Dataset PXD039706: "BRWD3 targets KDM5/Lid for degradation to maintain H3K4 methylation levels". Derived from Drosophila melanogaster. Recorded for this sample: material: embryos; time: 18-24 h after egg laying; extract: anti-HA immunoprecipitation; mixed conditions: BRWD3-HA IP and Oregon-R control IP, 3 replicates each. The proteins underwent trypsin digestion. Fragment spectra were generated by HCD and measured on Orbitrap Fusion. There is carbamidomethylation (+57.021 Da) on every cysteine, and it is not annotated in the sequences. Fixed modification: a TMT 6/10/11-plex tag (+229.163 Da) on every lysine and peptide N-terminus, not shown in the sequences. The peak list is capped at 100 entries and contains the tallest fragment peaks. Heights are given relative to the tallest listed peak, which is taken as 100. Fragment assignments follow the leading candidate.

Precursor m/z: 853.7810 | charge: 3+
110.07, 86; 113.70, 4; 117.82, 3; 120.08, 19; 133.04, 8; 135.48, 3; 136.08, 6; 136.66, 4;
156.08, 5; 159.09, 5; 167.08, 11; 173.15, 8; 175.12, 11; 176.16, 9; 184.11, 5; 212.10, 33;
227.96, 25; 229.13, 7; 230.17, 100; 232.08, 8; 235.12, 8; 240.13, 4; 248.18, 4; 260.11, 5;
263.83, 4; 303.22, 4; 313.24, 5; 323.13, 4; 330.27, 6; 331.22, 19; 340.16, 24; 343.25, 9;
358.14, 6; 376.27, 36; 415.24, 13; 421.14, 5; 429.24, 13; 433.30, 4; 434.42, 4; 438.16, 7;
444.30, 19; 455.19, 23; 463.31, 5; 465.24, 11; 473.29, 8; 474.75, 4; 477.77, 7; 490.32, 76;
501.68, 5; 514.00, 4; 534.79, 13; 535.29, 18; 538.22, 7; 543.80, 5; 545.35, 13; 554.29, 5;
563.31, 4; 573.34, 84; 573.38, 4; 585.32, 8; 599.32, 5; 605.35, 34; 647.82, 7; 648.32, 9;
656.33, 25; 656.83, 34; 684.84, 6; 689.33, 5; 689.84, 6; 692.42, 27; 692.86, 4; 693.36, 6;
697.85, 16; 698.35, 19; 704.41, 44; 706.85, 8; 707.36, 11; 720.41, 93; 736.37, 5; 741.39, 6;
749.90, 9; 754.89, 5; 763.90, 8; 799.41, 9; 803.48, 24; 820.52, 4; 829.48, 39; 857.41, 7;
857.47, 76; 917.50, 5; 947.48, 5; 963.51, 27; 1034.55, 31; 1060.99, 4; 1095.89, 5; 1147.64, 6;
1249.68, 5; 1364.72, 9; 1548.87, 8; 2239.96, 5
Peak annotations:
110.07: imm. H
120.08: imm. F
133.04: imm. C(cam)
184.11: PN-28 internal
212.10: PN internal
230.17: intact tag
232.08: AC internal
235.12: HP internal
260.11: CV internal
303.22: a1
331.22: b1
340.16: PNQ internal
358.14: NQD internal
376.27: y1
429.24: b5^2
444.30: b2
455.19: PNQD internal
473.29: y2-17
477.77: b6^2
490.32: y2
534.79: b7^2
545.35: a3
573.34: b3
605.35: y3
647.82: b9-17^2
648.32: b9-17^2 13C
656.33: b9^2
656.83: b9^2 13C
692.42: a4
697.85: b10-18^2
698.35: b10-18^2 13C
704.41: y4
706.85: b10^2
707.36: b10^2 13C
720.41: b4
754.89: b11-17^2
803.48: y5
829.48: a5
857.47: b5
963.51: y6
1034.55: y7
1147.64: y8
Proposed sequence: TIEFHPNQDTLACVVDNK
Match confidence: firm, 99%
Elemental formula: C106[13C]8H181N27[15N]2O35S
Monoisotopic mass: 2558.3205 Da
Error: +0.3 ppm
Bonds covered: 16 of 17
Organism: Drosophila melanogaster
Residues the ladder does not order: Q8-D9